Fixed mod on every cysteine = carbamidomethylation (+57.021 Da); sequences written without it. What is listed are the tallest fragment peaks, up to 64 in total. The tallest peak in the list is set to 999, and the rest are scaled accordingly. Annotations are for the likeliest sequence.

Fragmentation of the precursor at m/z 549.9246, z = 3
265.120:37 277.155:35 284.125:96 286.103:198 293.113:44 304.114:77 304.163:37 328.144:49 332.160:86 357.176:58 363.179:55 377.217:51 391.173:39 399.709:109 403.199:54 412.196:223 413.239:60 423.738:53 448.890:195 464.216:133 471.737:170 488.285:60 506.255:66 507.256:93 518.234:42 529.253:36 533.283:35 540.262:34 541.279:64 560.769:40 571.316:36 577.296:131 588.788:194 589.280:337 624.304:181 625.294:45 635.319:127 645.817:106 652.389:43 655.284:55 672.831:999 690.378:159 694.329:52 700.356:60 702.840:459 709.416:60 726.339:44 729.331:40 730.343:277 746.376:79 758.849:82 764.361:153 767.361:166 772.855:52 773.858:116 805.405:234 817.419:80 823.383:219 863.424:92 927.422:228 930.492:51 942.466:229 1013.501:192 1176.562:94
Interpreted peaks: y12^2 672.831 | y13^2 730.343 | y7 805.405 | y8 942.466 | b3-H2O 286.103 | y12^3 448.890 | y10^2 588.788 | y9 1013.501 | y11^2 624.304 | y8^2 471.737 | y6 690.378 | y5 577.296 | y14^2 773.858 | int(DPA) 284.125 | y10 1176.562 | y9^2 507.256 | int(PAY) 332.160 | b3 304.114 | y4 506.255 | int(PAYAHD) 655.284 | int(PAYA) 403.199 | y3 377.217
What it could be:
* TSDPAYAHDLAETTR (99%)
Modified residues: none
Matched intensity: 51%
Bond coverage: 12 of 14
Source protein: Serine/threonine protein kinase (MXAN_3710, Q1D627)
Residues: 60-74
Observed mass: 1646.752 Da
Further peaks fit a co-eluting peptide: TAYEM[Oxidation]ALER [z=2] - y2 304.163 | y4 488.285 | y5 635.319 | y6 764.361 | y7 927.422

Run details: Source organism: Myxococcus xanthus DK 1622. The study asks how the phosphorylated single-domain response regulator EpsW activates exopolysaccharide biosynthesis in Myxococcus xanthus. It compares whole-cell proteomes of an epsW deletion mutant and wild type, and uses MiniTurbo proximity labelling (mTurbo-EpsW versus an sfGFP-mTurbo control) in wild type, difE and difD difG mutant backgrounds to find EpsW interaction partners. Proteolysis: trypsin. Recorded with HCD fragmentation (instrument: Orbitrap Exploris 480).